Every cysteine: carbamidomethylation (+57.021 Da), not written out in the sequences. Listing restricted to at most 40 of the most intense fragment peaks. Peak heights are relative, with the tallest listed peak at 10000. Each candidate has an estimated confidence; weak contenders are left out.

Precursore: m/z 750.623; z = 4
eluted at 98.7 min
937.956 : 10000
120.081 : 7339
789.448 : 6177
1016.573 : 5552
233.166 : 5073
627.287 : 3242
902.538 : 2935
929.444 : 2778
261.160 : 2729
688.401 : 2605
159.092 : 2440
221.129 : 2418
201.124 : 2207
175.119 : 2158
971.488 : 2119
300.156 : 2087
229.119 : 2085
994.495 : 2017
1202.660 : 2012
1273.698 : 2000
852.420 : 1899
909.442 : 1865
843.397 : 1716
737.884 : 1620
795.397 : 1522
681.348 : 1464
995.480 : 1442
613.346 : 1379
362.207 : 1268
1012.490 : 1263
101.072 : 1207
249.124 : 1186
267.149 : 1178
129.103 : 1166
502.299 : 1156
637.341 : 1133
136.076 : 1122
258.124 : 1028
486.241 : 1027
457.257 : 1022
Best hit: LFTFQFNNLGNNDINYIKDDTSHIR
Estimated confidence: 99%
Lower-ranked matches: none found
PTMs: none
Chemical formula: C134H199N37O42
Calculated mass: 2998.4573 Da
Backbone bonds with an ion: 14 of 24
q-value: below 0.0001
Protein: Ubiquitin carboxyl-terminal hydrolase 15 (Usp15, Q8R5H1)
Organism: Mus musculus
Stretches of unproven order: L1-F2, F4-Q5, F6-N8, N15-I17, T21-I24
Peak identities:
937.956 : 10000 y16 2+
120.081 : 7339 imm F
789.448 : 6177 n/a
1016.573 : 5552 n/a
233.166 : 5073 a2
627.287 : 3242 n/a
902.538 : 2935 n/a
929.444 : 2778 y16-NH3 2+
261.160 : 2729 b2
688.401 : 2605 n/a
159.092 : 2440 n/a
221.129 : 2418 int(FT-CO)
201.124 : 2207 n/a
175.119 : 2158 y1
971.488 : 2119 y8
300.156 : 2087 n/a
229.119 : 2085 n/a
994.495 : 2017 y17 2+
1202.660 : 2012 n/a
1273.698 : 2000 n/a
852.420 : 1899 y14 2+
909.442 : 1865 y15 2+
843.397 : 1716 y7
737.884 : 1620 y12 2+
795.397 : 1522 y13 2+
681.348 : 1464 y11 2+
995.480 : 1442 n/a
613.346 : 1379 y5
362.207 : 1268 b3
1012.490 : 1263 b8
101.072 : 1207 imm Q
249.124 : 1186 int(FT)
267.149 : 1178 n/a
129.103 : 1166 n/a
502.299 : 1156 n/a
637.341 : 1133 b5
136.076 : 1122 imm Y
258.124 : 1028 n/a
486.241 : 1027 y8 2+
457.257 : 1022 n/a
Looks chimeric with: EVAWNLTSVDLVR (2+), giving 229.119 -> b2 | 300.156 -> b3 | 502.299 -> y4 | 688.401 -> y6 | 789.448 -> y7 | 1016.573 -> y9 | 1202.660 -> y10 | 1273.698 -> y11

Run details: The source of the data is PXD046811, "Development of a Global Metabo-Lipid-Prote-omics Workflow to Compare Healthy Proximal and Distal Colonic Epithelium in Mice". The biological material was derived from Mus musculus. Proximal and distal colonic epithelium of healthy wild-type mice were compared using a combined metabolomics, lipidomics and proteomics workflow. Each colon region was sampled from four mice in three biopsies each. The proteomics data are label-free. Conditions of this sample: genotype: wild type; health: healthy. The peptides result from digestion with trypsin. Data were collected with HCD fragmentation on Q Exactive HF-X.